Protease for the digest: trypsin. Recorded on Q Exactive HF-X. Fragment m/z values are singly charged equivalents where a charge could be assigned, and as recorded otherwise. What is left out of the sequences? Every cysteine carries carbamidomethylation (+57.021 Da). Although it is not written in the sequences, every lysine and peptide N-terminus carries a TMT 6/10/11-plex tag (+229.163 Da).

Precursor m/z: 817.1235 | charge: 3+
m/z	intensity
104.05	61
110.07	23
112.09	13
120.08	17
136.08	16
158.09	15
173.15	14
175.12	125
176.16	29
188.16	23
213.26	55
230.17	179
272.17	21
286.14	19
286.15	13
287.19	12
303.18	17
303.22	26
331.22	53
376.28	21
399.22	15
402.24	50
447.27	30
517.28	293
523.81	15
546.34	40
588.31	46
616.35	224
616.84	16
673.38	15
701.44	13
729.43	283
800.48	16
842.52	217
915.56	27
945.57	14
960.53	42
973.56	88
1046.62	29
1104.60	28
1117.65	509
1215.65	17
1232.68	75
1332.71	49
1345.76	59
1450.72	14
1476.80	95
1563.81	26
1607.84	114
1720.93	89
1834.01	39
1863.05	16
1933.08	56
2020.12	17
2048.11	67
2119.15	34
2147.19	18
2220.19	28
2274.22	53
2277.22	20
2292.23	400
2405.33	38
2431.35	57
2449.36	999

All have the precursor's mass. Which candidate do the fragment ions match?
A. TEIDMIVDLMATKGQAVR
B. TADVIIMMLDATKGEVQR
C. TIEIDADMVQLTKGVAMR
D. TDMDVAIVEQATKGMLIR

Select B (TADVIIMMLDATKGEVQR).

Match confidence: 99%
Fragment annotation: 104.05 (Imm-M), 112.09 (Imm-R-17), 158.09 (y1-17), 175.12 (y1), 230.17 (whole tag), 286.14 (int. ADV), 286.15 (y2-17), 303.18 (y2), 303.22 (a1), 331.22 (b1), 399.22 (int. ADVI), 402.24 (y3), 517.28 (b3), 523.81 (y7^2), 588.31 (y5), 616.35 (b4), 616.84 (y9^2), 673.38 (y10^2), 701.44 (a5), 729.43 (b5), 842.52 (b6), 945.57 (y6), 973.56 (b7), 1046.62 (y7), 1104.60 (b8), 1117.65 (y8), 1215.65 (y9-17), 1232.68 (y9), 1332.71 (b10), 1345.76 (y10), 1476.80 (y11), 1607.84 (y12), 1720.93 (y13), 1834.01 (y14), 1933.08 (y15), 2020.12 (a15), 2048.11 (b15), 2119.15 (y17), 2147.19 (b16), 2449.36 (parent)